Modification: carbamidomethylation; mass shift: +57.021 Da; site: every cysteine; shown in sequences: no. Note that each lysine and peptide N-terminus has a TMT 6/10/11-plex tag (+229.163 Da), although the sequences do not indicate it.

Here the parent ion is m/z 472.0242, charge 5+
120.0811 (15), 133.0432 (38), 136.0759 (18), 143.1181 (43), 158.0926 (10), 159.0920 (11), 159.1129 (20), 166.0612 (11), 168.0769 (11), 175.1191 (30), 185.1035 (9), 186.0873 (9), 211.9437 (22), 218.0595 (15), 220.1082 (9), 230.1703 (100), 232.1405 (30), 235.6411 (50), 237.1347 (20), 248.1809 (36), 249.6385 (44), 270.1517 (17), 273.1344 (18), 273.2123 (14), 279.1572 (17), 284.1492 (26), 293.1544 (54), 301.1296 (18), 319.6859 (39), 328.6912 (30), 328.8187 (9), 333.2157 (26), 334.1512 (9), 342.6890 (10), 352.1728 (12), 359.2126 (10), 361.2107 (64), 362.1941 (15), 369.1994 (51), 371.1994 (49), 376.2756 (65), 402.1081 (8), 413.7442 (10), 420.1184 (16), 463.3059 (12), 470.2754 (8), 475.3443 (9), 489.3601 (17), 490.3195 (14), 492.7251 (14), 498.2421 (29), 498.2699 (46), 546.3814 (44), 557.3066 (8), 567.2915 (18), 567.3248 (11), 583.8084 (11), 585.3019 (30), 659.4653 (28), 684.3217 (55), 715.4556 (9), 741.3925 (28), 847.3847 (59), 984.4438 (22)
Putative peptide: MHSVGICGSDVHYWEHGR (prob. 99%)
Modifications: only the fixed ones
Calculated monoisotopic mass: 2355.0840 Da
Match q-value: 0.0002
Source protein: Sorbitol dehydrogenase (Sord, Q64442)
Location: 39-56
Organism: Mus musculus
Observed mass: 2355.085 Da
Order taken from the database: I6-V11
Annotated peaks:
120.0811 15 unknown
133.0432 38 immonium C(cam)
136.0759 18 immonium Y
143.1181 43 unknown
158.0926 10 y1-NH3
159.0920 11 immonium W
159.1129 20 unknown
166.0612 11 unknown
168.0769 11 unknown
175.1191 30 y1
185.1035 9 y3 2+
186.0873 9 unknown
211.9437 22 unknown
218.0595 15 int. CG
220.1082 9 unknown
230.1703 100 tag ion
232.1405 30 y2
235.6411 50 unknown
237.1347 20 int. VH
248.1809 36 unknown
249.6385 44 b2 2+
270.1517 17 unknown
273.1344 18 int. HY-CO
273.2123 14 unknown
279.1572 17 unknown
284.1492 26 b3-H2O 2+
293.1544 54 b3 2+
301.1296 18 int. HY
319.6859 39 unknown
328.6912 30 unknown
328.8187 9 y7 3+
333.2157 26 a1
334.1512 9 y5-NH3 2+
342.6890 10 b4 2+
352.1728 12 y3-NH3
359.2126 10 unknown
361.2107 64 b1
362.1941 15 b5-H2O 2+
369.1994 51 y3
371.1994 49 b5 2+
376.2756 65 unknown
402.1081 8 unknown
413.7442 10 unknown
420.1184 16 int. CGSD
463.3059 12 unknown
470.2754 8 a2
475.3443 9 unknown
489.3601 17 unknown
490.3195 14 unknown
492.7251 14 y7 2+
498.2421 29 y4
498.2699 46 b2
546.3814 44 unknown
557.3066 8 a3
567.2915 18 b3-H2O
567.3248 11 unknown
583.8084 11 unknown
585.3019 30 b3
659.4653 28 unknown
684.3217 55 y5
715.4556 9 unknown
741.3925 28 b5
847.3847 59 y6
984.4438 22 y7

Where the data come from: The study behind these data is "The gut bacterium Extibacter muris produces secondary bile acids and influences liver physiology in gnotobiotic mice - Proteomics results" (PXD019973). Material from Mus musculus was analysed. Recorded for this sample: material: liver. Digestion was done with trypsin. Instrument used: Q Exactive HF.